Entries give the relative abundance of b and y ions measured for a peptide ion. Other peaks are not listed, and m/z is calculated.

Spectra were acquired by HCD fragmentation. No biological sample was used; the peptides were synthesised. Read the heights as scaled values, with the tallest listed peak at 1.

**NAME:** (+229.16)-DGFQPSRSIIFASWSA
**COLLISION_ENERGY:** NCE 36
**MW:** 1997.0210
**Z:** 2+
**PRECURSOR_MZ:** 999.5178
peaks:
- 177.087,"0.14" [y2]
- 345.197,"0.58" [b1]
- 363.166,"0.10" [y3]
- 402.219,"0.17" [b2]
- 450.198,"0.03" [y4]
- 549.287,"0.32" [b3]
- 552.785,"0.17" [b8 2+]
- 609.327,"0.34" [b9 2+]
- 665.869,"0.53" [b10 2+]
- 677.346,"0.71" [b4]
- 739.404,"0.74" [b11 2+]
- 774.398,"0.04" [b5]
- 774.922,"0.79" [b12 2+]
- 818.438,"1.00" [b13 2+]
- 861.430,"0.04" [b6]
- 911.478,"0.22" [b14 2+]
- 954.994,"0.24" [b15 2+]
- 981.504,"0.03" [y9]
- 1137.605,"0.03" [y10]
- 1217.648,"0.07" [b9]
- 1321.690,"0.31" [y12]
- 1330.732,"0.12" [b10]
- 1449.749,"0.15" [y13]
- 1477.800,"0.07" [b11]
- 1548.837,"0.07" [b12]
- 1635.869,"0.12" [b13]
- 1653.838,"0.19" [y15]
END

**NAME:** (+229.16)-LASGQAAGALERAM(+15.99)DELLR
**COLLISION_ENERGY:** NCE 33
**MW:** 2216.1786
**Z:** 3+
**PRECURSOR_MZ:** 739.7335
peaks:
- 175.119,"0.70" [y1]
- 343.254,"0.40" [b1]
- 401.287,"0.20" [y3]
- 414.291,"0.20" [b2]
- 501.323,"0.10" [b3]
- 510.269,"0.10" [y8 2+]
- 530.330,"1.00" [y4]
- 558.345,"0.10" [b4]
- 645.357,"0.10" [y5]
- 677.886,"0.20" [b12 2+]
- 686.403,"0.30" [b5]
- 695.361,"0.10" [y12 2+]
- 757.441,"0.20" [b6]
- 828.478,"0.20" [b7]
- 844.435,"0.50" [b15 2+]
- 863.429,"0.10" [y7]
- 885.499,"0.20" [b8]
- 908.957,"0.30" [b16 2+]
- 937.973,"0.20" [y18 2+]
- 956.536,"0.20" [b9]
- 965.499,"0.20" [b17 2+]
- 1022.041,"0.20" [b18 2+]
- 1198.663,"0.10" [b11]
END

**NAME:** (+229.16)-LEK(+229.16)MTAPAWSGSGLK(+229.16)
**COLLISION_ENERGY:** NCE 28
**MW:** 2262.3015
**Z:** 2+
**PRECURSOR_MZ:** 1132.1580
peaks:
- 343.254,"0.01" [b1]
- 376.276,"0.07" [y1]
- 472.297,"0.02" [b2]
- 546.381,"0.02" [y3]
- 690.435,"0.02" [y5]
- 777.467,"0.02" [y6]
- 829.555,"0.02" [b3]
- 896.513,"0.03" [y13 2+]
- 944.524,"0.01" [b14 2+]
- 960.595,"0.03" [b4]
- 961.034,"0.02" [y14 2+]
- 963.546,"0.02" [y7]
- 1061.643,"0.03" [b5]
- 1131.636,"1.00" [y9]
- 1202.673,"0.03" [y10]
- 1300.770,"0.01" [b8]
- 1303.721,"0.02" [y11]
- 1434.761,"0.01" [y12]
- 1486.849,"0.01" [b9]
END

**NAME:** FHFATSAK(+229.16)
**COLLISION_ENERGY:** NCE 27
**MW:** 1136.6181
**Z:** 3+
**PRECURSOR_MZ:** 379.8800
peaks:
- 224.160,"0.06" [y2 2+]
- 267.676,"0.02" [y3 2+]
- 285.135,"0.25" [b2]
- 302.648,"0.02" [b5 2+]
- 376.276,"1.00" [y1]
- 432.203,"0.16" [b3]
- 447.313,"0.38" [y2]
- 503.240,"0.08" [b4]
- 534.345,"0.14" [y3]
- 604.288,"0.02" [b5]
- 691.320,"0.03" [b6]
END

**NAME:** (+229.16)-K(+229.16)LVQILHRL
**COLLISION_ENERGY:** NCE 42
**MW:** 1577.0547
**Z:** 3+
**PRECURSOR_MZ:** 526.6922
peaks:
- 132.102,"0.03" [y1]
- 288.203,"0.09" [y2]
- 294.218,"0.39" [b1 2+]
- 350.760,"0.41" [b2 2+]
- 400.294,"0.45" [b3 2+]
- 425.262,"0.16" [y3]
- 464.323,"1.00" [b4 2+]
- 520.865,"0.58" [b5 2+]
- 538.346,"0.21" [y4]
- 577.407,"0.30" [b6 2+]
- 587.428,"0.06" [b1]
- 645.937,"0.12" [b7 2+]
- 651.430,"0.11" [y5]
- 700.512,"0.04" [b2]
- 779.489,"0.21" [y6]
- 799.581,"0.04" [b3]
- 878.557,"0.16" [y7]
- 927.639,"0.07" [b4]
- 991.641,"0.10" [y8]
- 1040.723,"0.05" [b5]
END

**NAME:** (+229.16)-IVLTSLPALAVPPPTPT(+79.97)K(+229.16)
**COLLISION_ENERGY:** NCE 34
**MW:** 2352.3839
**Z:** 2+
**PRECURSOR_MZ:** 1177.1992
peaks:
- 343.254,"0.23" [b1]
- 376.276,"0.31" [y1]
- 442.323,"0.23" [b2]
- 555.407,"0.25" [b3]
- 654.343,"0.08" [y3]
- 656.454,"0.24" [b4]
- 743.486,"0.51" [b5]
- 856.570,"1.00" [b6]
- 1024.660,"0.13" [b8]
- 1046.548,"0.46" [y7]
- 1137.745,"0.23" [b9]
- 1145.617,"0.08" [y8]
- 1208.782,"0.39" [b10]
- 1307.850,"0.58" [b11]
- 1497.828,"0.05" [y12]
END

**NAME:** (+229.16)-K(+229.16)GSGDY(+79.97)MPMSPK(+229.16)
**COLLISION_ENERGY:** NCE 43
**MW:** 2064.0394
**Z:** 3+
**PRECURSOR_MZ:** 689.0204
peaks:
- 237.168,"0.03" [y2 2+]
- 294.218,"0.02" [b1 2+]
- 322.728,"0.02" [b2 2+]
- 366.244,"0.03" [b3 2+]
- 376.276,"0.25" [y1]
- 394.755,"0.03" [b4 2+]
- 452.269,"1.00" [b5 2+]
- 473.328,"0.53" [y2]
- 560.361,"0.22" [y3]
- 573.783,"0.28" [b6 2+]
- 587.428,"0.05" [b1]
- 639.304,"0.09" [b7 2+]
- 644.450,"0.01" [b2]
- 687.830,"0.01" [b8 2+]
- 691.401,"0.08" [y4]
- 788.454,"0.16" [y5]
- 903.530,"0.10" [b5]
- 1146.560,"0.02" [b6]
END